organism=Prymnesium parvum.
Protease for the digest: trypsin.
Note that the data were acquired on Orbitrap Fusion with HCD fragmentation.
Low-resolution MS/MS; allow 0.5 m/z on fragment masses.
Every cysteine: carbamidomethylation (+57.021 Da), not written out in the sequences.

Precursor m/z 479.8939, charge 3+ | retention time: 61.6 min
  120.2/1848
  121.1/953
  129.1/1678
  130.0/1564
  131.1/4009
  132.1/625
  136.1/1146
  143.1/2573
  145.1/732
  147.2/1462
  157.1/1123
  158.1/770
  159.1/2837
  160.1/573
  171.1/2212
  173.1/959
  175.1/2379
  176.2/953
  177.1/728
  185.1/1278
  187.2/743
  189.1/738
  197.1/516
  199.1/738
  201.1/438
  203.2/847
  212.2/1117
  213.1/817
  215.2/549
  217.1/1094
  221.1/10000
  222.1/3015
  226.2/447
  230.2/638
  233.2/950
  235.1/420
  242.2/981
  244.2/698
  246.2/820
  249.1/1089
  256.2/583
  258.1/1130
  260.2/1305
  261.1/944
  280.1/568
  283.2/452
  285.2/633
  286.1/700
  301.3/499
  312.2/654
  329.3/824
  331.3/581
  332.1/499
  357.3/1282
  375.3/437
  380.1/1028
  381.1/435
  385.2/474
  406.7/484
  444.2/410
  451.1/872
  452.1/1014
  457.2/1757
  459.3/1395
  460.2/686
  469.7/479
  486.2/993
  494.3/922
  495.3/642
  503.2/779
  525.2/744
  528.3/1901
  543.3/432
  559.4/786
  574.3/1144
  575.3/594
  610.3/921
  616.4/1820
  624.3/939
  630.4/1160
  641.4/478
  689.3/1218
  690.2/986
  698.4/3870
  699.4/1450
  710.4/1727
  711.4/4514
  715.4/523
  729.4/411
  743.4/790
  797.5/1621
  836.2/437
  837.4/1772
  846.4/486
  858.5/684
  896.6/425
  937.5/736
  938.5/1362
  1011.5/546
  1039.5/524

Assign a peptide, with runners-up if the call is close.
1) SAVAATTFDDFHR, firm

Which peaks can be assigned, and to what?
imm. F 120.2
a2 131.1
b2 159.1
y1 175.1
b6-H2O++ 242.2
b3 258.1
y2 312.2
b4 329.3
b8++ 375.3
y12+++ 451.1
y3 459.3
y4 574.3
y5 689.3
b9-H2O 846.4
y7 937.5

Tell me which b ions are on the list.
b2, b3, b4 and b8.

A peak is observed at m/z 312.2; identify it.
The peak at m/z 312.2 is assigned to y2, which represents the last 2 residues (HR), charge 1+.

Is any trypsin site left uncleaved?
It has none.